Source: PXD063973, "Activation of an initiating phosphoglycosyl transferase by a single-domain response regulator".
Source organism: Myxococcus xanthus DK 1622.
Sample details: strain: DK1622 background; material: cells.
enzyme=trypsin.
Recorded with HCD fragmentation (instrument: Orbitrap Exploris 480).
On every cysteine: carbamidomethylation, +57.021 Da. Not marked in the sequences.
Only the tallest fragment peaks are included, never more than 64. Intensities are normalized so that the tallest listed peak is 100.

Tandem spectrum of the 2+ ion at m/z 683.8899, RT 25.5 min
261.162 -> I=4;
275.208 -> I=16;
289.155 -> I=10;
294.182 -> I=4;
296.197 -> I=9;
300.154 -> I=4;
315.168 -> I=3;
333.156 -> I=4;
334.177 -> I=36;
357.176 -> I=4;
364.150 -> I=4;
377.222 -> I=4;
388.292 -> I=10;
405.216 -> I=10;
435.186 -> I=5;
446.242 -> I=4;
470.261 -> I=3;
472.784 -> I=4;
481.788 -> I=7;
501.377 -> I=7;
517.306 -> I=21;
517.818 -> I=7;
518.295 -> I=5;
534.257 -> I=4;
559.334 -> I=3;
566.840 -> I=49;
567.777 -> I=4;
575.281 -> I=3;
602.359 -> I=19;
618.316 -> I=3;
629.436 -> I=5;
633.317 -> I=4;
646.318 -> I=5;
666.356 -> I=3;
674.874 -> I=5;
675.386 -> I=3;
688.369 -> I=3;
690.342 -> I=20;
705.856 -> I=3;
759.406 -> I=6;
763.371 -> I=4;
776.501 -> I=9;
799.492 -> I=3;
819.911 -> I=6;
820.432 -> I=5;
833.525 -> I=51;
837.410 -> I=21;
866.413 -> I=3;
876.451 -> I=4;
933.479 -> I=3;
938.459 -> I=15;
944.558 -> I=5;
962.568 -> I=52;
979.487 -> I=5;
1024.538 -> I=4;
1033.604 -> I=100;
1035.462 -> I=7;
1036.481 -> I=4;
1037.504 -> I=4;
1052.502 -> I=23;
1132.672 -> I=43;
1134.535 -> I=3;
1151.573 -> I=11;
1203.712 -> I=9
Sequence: YAVAEGFQLLKK
Confidence in the match: high, 99%
Chemical formula: C65H103N15O17
Calculated monoisotopic mass: 1365.7656 Da
Share of listed intensity explained: 67%
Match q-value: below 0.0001
Measured neutral mass: 1365.765 Da
Residues the ladder does not order: none
Explained peaks: 275.208 = y2; 388.292 = y3; 501.377 = y4; 629.436 = y5; 776.501 = y6; 833.525 = y7; 962.568 = y8; 481.788 = y8^2+; 1033.604 = y9; 517.306 = y9^2+; 1132.672 = y10; 566.840 = y10^2+; 1203.712 = y11; 602.359 = y11^2+; 334.177 = b3; 405.216 = b4; 534.257 = b5; 866.413 = b8; 979.487 = b9; 944.558 = y8-H2O; 472.784 = y8-H2O^2+; 377.222 = a4; 300.154 = internal VAE; 333.156 = internal GFQ; 357.176 = internal VAEG; 446.242 = internal GFQL